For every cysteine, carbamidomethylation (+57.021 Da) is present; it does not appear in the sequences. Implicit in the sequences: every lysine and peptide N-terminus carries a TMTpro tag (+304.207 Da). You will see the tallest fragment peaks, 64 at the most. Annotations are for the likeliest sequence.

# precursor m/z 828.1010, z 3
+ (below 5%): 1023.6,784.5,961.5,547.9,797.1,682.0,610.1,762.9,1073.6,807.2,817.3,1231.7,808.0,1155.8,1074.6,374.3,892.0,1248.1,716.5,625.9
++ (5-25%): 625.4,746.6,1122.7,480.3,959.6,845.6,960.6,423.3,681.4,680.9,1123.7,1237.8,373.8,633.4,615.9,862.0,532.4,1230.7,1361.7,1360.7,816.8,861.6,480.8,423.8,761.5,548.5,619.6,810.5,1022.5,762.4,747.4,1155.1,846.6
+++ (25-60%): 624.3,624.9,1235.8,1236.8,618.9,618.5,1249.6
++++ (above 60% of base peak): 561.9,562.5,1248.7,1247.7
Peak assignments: y4 532.4 | y6 +TQ 761.5 | y8 +NM[Oxidation] 1022.5 | y10 +PQ 1247.7 | y10^2 624.3 | y11 +L 1360.7 | y11^2 680.9 | b3 +TNL 633.4 | b4 +I 746.6 | b4^2 373.8 | b5 +V 845.6 | b5^2 423.3 | b6 +N 959.6 | b6^2 480.3 | b7 +Y 1122.7 | b7^2 561.9 | b8 +L 1235.8 | b8^2 618.5 | b12^2 861.6 | b4 iso1 747.4 | b5 iso1 846.6 | b7 iso1 1123.7 | b8 iso1 1236.8 | y11 iso1 1361.7
ID: TNLIVNYLPQNM[Oxidation]TQDELR (0.99)
Mods: oxidation on M12; Molecular formula: C101[13C]7H177N27[15N]2O35S; Monoisotopic mass: 2481.2858 Da; Explained intensity: 52%; Cleavages seen: 9 of 17; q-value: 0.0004; Order taken from the database: T1-L3, P9-Q10, N11-M12, T13-Q14, D15-R18

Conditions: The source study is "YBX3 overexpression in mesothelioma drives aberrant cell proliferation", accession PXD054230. The material is from Homo sapiens. The digesting enzyme was trypsin. The peptide ions were fragmented by CID; the mass spectrometer was Orbitrap Fusion Lumos. The fragment scans are low resolution (about ±0.5 m/z).